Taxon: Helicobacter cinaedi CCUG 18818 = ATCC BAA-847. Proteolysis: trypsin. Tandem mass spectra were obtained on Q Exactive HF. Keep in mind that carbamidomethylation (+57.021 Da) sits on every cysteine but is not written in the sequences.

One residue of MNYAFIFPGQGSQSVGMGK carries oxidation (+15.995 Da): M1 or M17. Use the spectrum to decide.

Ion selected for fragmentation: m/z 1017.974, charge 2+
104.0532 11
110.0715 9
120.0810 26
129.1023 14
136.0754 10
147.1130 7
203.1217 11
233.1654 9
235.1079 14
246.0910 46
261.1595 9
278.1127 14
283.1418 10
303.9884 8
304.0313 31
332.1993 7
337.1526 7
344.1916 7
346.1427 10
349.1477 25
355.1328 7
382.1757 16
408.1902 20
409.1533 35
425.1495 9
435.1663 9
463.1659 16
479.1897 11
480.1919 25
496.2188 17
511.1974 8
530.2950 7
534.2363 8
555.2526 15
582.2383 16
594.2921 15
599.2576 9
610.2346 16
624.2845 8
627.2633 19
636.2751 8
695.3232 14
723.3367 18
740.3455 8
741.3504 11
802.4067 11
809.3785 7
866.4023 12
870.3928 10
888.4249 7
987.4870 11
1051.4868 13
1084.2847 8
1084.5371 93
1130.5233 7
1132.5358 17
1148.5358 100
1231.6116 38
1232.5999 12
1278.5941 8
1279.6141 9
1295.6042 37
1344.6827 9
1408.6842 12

A modification at M17 accounts for b2 at 246.0910, y12 at 1148.5358 and y13 at 1295.6042, whereas one at M1 does not. The site is M17: MNYAFIFPGQGSQSVGM[+15.9949]GK.

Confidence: 99%
Fragment annotation:
- 104.0532: imm(M)
- 120.0810: imm(F)
- 129.1023: y1-H2O
- 136.0754: imm(Y)
- 147.1130: y1
- 233.1654: int. FI-CO
- 235.1079: int. YA
- 246.0910: b2
- 261.1595: int. FI
- 278.1127: int. NY
- 283.1418: int. PGQ
- 332.1993: int. AFI
- 344.1916: y4-CH4SO
- 349.1477: int. NYA
- 382.1757: int. YAF
- 408.1902: y4
- 409.1533: b3
- 463.1659: b4-NH3
- 480.1919: b4
- 496.2188: int. NYAF
- 530.2950: y6-CH4SO
- 555.2526: int. PGQGSQ
- 594.2921: y6
- 610.2346: b5-NH3
- 627.2633: b5
- 740.3455: b6
- 802.4067: y9-CH4SO
- 809.3785: y8
- 866.4023: y9
- 870.3928: b7-NH3
- 987.4870: y11-CH4SO
- 1051.4868: y11
- 1084.5371: y12-CH4SO
- 1130.5233: y12-H2O
- 1148.5358: y12
- 1231.6116: y13-CH4SO
- 1295.6042: y13
- 1344.6827: y14-CH4SO
- 1408.6842: y14